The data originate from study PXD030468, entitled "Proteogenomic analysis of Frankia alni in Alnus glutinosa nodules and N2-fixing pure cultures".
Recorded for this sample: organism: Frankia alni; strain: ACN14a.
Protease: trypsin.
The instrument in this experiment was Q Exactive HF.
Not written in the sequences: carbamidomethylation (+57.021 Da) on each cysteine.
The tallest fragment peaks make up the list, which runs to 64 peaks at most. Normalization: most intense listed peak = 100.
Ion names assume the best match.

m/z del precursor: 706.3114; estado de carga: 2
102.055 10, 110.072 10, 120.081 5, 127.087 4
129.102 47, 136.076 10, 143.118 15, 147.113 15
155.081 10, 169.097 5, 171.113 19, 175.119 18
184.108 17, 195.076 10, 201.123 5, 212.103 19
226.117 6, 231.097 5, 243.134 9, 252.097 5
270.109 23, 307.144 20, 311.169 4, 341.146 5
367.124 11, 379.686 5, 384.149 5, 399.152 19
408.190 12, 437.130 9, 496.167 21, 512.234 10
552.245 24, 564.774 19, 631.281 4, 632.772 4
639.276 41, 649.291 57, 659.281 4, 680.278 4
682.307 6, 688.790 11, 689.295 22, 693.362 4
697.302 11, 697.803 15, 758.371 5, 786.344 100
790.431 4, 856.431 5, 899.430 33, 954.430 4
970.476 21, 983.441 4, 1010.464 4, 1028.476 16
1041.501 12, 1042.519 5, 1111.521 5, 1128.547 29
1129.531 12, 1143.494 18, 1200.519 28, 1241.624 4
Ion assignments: no ion series assigned
Candidates, best first: no peptide assigned
Precursor neutral mass: 1410.608 Da